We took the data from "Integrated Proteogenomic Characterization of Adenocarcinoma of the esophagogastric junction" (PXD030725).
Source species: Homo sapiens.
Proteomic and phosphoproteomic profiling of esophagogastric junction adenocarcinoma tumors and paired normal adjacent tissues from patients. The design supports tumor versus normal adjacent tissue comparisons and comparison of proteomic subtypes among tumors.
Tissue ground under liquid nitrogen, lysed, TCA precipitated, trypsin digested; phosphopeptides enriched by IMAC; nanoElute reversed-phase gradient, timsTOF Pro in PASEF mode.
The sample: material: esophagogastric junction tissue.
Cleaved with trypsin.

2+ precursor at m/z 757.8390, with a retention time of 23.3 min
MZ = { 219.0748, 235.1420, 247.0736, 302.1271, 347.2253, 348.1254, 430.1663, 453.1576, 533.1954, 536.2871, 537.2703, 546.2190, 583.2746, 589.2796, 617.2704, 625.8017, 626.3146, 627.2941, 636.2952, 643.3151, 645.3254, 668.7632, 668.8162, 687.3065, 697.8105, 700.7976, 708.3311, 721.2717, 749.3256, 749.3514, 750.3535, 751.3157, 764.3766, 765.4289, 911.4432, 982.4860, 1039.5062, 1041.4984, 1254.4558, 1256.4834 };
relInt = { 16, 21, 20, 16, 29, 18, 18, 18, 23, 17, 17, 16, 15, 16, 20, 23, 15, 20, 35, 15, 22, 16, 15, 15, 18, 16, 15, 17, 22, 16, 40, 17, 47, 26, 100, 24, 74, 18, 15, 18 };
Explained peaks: 347.2253 y3; 764.3766 y7; 911.4432 y8; 982.4860 y9; 1039.5062 y10; 247.0736 b2; 348.1254 b3; 533.1954 b5; 751.3157 b7; 625.8017 y12-H2O++; 749.3256 precursor-NH3++
Best candidate: MDTQGAFDSQSTVK (prob. 0.99)
Formula: C62H99N17O25S | Calculated monoisotopic mass: 1513.6719 Da | Mass error: -5.6 ppm | Bonds covered: 7 of 13 | Source protein: Atlastin-3 (ATL3, Q6DD88) | Protein positions: 141-154 | Neutral mass: 1513.663 Da